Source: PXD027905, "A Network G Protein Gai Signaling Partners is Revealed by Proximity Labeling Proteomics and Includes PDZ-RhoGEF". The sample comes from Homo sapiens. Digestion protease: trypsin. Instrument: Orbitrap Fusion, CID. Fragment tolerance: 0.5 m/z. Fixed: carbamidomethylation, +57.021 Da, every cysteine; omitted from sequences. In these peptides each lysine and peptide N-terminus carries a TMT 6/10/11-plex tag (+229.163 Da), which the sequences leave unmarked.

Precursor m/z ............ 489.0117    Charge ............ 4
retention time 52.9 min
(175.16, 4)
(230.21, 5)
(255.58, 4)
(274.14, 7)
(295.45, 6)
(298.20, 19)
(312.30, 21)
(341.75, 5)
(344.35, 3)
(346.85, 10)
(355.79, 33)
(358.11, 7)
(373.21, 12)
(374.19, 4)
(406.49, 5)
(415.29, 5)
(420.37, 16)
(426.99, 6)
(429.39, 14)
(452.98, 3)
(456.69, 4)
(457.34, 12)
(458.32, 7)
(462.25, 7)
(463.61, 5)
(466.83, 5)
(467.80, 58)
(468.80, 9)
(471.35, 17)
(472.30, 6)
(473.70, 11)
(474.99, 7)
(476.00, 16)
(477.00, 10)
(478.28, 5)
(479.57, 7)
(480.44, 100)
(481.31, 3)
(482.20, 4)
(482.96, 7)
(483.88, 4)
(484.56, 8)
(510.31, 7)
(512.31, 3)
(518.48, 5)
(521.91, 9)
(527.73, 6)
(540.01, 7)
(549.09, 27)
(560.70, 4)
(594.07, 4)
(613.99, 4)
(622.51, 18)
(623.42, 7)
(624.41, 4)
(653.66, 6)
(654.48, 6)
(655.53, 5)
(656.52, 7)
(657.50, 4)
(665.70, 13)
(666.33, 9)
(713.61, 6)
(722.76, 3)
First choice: QQHSFIGSTNNHVVR (0.99)
Modified residues: only the fixed ones | Formula: C81[13C]4H134N27[15N]O25 | Calculated monoisotopic mass: 1952.0179 Da | Error: -0.1 ppm | Bond coverage: 9 of 14 | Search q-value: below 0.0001 | Protein: Plakophilin-4 (PKP4, Q99569) | Residues: 176-190 | Taxon: Homo sapiens | Precursor neutral mass: 1952.018 Da
Peak assignments: y1 (175.16); y2 (274.14); b3²⁺ (312.30); b4²⁺ (355.79); b1 (358.11); y3 (373.21); y3 isotope (374.19); y7²⁺ (420.37); b5²⁺ (429.39); y4 (510.31); y10²⁺ or b8-H2O²⁺ (549.09); y11²⁺ (622.51); y12²⁺ (666.33)